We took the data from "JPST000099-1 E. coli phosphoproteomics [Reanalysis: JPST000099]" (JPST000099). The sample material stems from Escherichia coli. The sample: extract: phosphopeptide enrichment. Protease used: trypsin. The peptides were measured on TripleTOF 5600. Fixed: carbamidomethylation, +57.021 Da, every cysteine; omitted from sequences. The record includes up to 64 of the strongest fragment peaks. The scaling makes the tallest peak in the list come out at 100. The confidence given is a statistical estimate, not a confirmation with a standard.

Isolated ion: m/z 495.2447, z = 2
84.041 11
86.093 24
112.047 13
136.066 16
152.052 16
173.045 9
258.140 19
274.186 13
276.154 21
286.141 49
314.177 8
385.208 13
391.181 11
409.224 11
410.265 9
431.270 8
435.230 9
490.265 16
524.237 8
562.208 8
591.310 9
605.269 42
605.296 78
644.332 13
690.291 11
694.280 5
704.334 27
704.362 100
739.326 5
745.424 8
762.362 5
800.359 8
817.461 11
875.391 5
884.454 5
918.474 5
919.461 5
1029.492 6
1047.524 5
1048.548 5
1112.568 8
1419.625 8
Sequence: DGLVDVDEK
Estimated confidence: almost certain, 99%
Calculated monoisotopic mass: 988.4713 Da
Error: +3.6 ppm
Share of listed intensity explained: 29%
Bonds covered: 5 of 8
From protein: Oxygen-independent coproporphyrinogen III oxidase (hemN, P32131)
Measured neutral mass: 988.475 Da
Order not shown by the fragments: D1-G2, D5-V6, E8-K9
Fragment assignments:
  276.154 y2
  391.181 y3
  605.269 y5
  704.334 y6
  409.224 y7++
  286.141 b3
  385.208 b4
  258.140 a3